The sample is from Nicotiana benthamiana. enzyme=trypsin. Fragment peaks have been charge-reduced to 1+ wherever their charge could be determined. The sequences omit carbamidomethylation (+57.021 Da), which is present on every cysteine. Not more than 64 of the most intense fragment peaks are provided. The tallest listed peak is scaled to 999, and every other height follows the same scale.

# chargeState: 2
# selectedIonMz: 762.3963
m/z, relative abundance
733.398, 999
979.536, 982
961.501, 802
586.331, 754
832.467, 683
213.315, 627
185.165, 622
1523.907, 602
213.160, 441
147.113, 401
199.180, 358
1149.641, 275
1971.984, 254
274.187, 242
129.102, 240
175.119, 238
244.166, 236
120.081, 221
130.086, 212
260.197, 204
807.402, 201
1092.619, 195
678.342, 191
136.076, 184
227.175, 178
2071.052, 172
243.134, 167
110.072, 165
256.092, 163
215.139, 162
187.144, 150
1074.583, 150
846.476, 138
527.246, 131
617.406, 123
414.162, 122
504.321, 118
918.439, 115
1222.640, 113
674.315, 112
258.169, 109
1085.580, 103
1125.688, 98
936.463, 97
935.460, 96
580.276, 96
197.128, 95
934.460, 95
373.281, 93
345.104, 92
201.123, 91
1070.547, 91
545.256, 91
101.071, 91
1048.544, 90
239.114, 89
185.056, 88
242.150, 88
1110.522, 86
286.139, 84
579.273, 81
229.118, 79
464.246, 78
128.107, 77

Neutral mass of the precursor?
It is 1522.778 Da, since (m/z − 1.00728) × 2 gives that value.

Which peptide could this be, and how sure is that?
DSATGLFVFPVQSR
ID confidence: near certain

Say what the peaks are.
immonium Q 101.071
immonium F 120.081
y1+ 175.119
b2-H2O+ 185.056
b3-H2O+ 256.092
b5-H2O+ 414.162
b6-H2O+ 527.246
b6+ 545.256
y5+ 586.331
b7-H2O+ 674.315
y6+ 733.398
y7+ 832.467
y8+ 979.536
y9+ 1092.619
y10+ 1149.641

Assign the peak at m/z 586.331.
The peak at m/z 586.331 is assigned to y5+, which represents the last 5 residues (PVQSR), charge 1+.

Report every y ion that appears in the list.
y1, y5, y6, y7, y8, y9 and y10.

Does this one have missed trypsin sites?
Zero missed sites.

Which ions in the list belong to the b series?
b6.